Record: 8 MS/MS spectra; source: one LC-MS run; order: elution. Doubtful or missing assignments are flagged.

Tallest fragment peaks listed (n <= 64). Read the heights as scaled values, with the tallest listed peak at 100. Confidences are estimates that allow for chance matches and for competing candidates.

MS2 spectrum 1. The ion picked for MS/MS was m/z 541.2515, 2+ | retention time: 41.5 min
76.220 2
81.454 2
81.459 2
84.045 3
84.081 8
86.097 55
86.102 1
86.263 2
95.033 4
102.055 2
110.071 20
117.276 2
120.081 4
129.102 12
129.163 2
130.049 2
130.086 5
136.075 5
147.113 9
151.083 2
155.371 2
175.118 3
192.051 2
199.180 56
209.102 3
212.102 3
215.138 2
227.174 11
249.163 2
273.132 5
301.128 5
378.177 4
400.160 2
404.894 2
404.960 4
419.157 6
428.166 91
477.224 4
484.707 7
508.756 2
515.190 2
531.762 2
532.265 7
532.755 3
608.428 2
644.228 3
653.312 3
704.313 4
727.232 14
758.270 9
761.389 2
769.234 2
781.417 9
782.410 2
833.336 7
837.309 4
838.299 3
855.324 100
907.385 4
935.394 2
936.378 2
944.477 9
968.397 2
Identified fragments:
y1: 147.113
y3: 378.177
y4: 515.190
y5: 644.228
y6: 758.270
y7: 855.324
y7++: 428.166
y8: 968.397
y8++: 484.707
b2: 227.174
b6: 704.313
b8: 935.394
y1-H2O: 129.102
y1-NH3: 130.086
y7-H2O: 837.309
y7-NH3: 838.299
y7-H2O++: 419.157
a2: 199.180
a8: 907.385
internal-PN: 212.102
immonium E-H2O: 84.045
immonium K-NH3: 84.081
immonium L/I: 86.097
immonium E: 102.055
Interpretation: LLPNEDC(cam)AK and a sodium ion in place of a proton (+21.982 Da), position not fixed by the fragments - 90%
Precursor neutral mass: 1080.488 Da

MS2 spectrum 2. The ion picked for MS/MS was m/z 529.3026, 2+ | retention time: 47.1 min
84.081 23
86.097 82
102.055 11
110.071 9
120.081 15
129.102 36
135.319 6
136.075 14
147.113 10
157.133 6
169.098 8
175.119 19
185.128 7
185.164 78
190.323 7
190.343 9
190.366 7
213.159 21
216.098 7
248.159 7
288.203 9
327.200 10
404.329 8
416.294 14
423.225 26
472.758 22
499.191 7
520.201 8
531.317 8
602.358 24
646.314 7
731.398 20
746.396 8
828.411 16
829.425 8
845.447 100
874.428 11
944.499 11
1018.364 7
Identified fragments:
y1: 175.119
y2: 288.203
y3: 416.294
y4: 531.317
y5: 602.358
y6: 731.398
y7: 845.447
y7++: 423.225
y8: 944.499
y8++: 472.758
b2: 213.159
b3: 327.200
y7-NH3: 828.411
a2: 185.164
immonium K-NH3: 84.081
immonium L/I: 86.097
immonium E: 102.055
Interpretation: LVNEADKLR - 99%
Calculated monoisotopic mass: 1056.5928 Da | Explained intensity: 70% | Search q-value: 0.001 | Precursor neutral mass: 1056.591 Da

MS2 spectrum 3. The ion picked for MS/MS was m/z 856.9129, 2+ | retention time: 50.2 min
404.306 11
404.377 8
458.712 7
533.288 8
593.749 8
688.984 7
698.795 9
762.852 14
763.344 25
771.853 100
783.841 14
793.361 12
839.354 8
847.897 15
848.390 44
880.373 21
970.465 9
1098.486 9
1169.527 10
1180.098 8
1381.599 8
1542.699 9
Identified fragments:
y8: 970.465
y9: 1098.486
y10: 1169.527
y13: 1542.699
y13++: 771.853
b8: 880.373
b12: 1381.599
b14++: 783.841
y13-H2O++: 762.852
y13-NH3++: 763.344
parent-H2O++: 847.897
parent-NH3++: 848.390
Interpretation: GLPEFAQDLHNHGQK plus a sodium ion in place of a proton (+21.982 Da), site not determined - 90%
Precursor neutral mass: 1711.811 Da

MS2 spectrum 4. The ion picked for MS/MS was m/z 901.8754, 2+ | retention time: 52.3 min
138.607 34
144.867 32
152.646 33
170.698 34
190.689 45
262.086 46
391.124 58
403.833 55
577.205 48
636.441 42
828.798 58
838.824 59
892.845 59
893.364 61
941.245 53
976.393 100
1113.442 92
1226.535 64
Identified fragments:
y9: 976.393
y10: 1113.442
y11: 1226.535
b2: 262.086
b3: 391.124
b4: 577.205
parent-NH3++: 893.364
Interpretation: TC(cam)EWIHDSSLSASC(cam)K and a sodium ion in place of a proton (+21.982 Da), position not fixed by the fragments - 40%
Precursor neutral mass: 1801.736 Da

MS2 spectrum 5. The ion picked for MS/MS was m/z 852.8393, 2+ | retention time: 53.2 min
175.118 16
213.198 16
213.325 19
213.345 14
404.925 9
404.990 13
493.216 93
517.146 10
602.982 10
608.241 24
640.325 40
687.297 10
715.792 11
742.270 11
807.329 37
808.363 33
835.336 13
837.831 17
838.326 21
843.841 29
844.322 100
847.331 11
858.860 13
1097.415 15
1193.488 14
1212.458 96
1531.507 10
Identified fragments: no ion series assigned
Interpretation: unknown
Precursor neutral mass: 1703.664 Da

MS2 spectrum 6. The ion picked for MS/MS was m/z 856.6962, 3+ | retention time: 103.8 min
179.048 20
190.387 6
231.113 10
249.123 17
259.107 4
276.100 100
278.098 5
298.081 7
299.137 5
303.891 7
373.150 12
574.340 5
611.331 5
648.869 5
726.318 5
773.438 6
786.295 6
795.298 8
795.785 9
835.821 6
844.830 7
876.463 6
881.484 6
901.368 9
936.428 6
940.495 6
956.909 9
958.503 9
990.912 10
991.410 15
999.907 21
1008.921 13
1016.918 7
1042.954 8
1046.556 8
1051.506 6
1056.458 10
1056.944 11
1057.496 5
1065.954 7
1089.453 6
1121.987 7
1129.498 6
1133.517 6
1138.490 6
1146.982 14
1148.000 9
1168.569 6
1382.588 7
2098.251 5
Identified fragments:
y1: 179.048
y2: 276.100
y11: 1382.588
y18++: 1089.453
b13++: 795.298
b14++: 844.830
b15++: 901.368
b17++: 1008.921
b19++: 1146.982
b2-H2O: 259.107
b3-H2O: 373.150
b13-H2O++: 786.295
b14-H2O++: 835.821
b16-NH3++: 956.909
b17-H2O++: 999.907
b18-H2O++: 1056.458
b18-NH3++: 1056.944
b19-NH3++: 1138.490
a2: 249.123
Interpretation: EFNFC(cam)SSNTVHEDVLQSLYPC(cam) plus a sodium ion in place of a proton (+21.982 Da), site not determined - 40%
Precursor neutral mass: 2567.067 Da

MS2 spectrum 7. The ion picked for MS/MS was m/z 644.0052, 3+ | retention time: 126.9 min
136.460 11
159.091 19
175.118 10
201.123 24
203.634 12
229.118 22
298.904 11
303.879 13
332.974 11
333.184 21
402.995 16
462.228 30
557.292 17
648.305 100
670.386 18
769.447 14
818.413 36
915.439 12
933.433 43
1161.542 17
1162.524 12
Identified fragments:
y1: 175.118
y3: 333.184
y4: 462.228
y5: 648.305
y7: 818.413
y8: 933.433
y10: 1161.542
b2: 229.118
b5: 557.292
b6: 670.386
b7: 769.447
y8-H2O: 915.439
a2: 201.123
immonium W: 159.091
Interpretation: N(deam)ILSQIVDIDGIWEGTR - 95%
Calculated monoisotopic mass: 1928.9844 Da | Explained intensity: 82% | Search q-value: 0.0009 | Precursor neutral mass: 1928.994 Da

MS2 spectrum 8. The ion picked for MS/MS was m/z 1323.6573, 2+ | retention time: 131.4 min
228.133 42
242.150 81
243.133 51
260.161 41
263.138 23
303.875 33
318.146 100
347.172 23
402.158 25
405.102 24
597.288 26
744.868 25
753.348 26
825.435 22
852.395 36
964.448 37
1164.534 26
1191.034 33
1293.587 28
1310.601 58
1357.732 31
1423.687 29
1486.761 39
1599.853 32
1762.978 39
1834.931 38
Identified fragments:
y2: 260.161
b3: 347.172
b6: 753.348
b7: 852.395
b11: 1310.601
b12: 1423.687
y2-H2O: 242.150
y2-NH3: 243.133
b10-NH3: 1164.534
b11-NH3: 1293.587
Interpretation: FQAFQMVDTLEIN(deam)GDITLSYVQI - 85% or FQAFQMVDTLEINGDITLSYVQI isolated at M+1 - 5%
Calculated monoisotopic mass: 2645.2935 Da | Explained intensity: 41% | Precursor neutral mass: 2645.300 Da

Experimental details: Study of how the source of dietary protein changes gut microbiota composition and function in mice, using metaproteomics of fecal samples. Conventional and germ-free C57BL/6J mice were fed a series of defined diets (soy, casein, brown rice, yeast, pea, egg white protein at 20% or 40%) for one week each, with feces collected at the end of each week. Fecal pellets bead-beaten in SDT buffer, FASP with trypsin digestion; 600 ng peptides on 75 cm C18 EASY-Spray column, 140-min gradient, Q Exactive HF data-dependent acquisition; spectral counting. Sample conditions: strain: C57BL/6J; material: feces; treatment: 20% casein protein diet. The protease used was trypsin. Instrument and fragmentation method: Q Exactive HF, HCD.